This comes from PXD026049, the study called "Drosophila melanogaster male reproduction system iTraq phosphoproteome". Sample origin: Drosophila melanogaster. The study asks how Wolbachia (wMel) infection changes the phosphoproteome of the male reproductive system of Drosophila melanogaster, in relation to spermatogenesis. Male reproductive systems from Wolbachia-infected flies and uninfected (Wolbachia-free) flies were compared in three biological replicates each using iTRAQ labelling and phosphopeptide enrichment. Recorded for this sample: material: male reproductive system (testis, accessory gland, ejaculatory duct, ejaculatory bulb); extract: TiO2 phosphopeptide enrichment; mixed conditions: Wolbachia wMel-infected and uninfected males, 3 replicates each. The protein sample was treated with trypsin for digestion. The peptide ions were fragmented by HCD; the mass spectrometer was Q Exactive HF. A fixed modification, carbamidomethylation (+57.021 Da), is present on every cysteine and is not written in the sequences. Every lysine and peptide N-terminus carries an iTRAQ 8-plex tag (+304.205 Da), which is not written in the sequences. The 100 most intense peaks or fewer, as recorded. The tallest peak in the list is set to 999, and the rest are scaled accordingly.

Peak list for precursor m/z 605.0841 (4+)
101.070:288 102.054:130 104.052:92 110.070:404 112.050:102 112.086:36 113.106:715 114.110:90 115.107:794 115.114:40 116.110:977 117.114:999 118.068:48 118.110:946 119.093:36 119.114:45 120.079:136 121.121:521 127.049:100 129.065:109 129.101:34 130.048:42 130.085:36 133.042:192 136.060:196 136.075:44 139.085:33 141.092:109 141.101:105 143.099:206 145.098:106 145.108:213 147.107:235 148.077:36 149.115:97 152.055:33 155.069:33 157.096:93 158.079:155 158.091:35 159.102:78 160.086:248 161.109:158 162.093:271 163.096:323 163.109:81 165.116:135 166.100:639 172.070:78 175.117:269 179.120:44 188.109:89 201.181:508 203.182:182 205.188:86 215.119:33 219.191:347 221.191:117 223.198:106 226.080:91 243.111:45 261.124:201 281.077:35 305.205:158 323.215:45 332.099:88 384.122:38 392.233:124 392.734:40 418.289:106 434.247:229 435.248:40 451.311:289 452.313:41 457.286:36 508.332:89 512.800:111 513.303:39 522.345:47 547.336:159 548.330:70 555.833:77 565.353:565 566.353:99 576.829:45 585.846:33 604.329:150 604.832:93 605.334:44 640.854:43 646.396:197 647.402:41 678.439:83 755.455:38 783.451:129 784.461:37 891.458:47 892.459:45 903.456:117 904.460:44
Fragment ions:
* 117.114 = reporter ion
* 116.110 = reporter ion
* 118.110 = reporter ion
* 115.107 = reporter ion
* 113.106 = reporter ion
* 565.353 = y3
* 121.121 = reporter ion
* 110.070 = H immonium
* 451.311 = y1
* 101.070 = Q immonium
* 434.247 = b1
* 646.396 = b3
* 133.042 = C(cam) immonium
* 547.336 = b2
* 305.205 = intact tag
* 102.054 = E immonium
* 783.451 = b4
* 392.233 = b4^2
* 512.800 = b6^2
* 566.353 = y3 13C
* 114.110 = reporter ion
* 508.332 = y2
* 332.099 = internal CGN
* 678.439 = y4
* 548.330 = b7^2
* 119.114 = reporter ion
* 576.829 = b8^2
* 640.854 = b9^2
* 647.402 = b3 13C
* 452.313 = y1 13C
* 115.114 = reporter ion
* 435.248 = b1 13C
* 392.734 = b4^2 13C
* 513.303 = b6^2 13C
* 755.455 = a4
* 784.461 = b4 13C
Peptide: EIVHIQAGQCGNQIGGK (prob. 99%)
Elemental formula: C89[13C]14H173N31[15N]2O31S; Cleavages seen: 12 of 16; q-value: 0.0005; Measured neutral mass: 2416.307 Da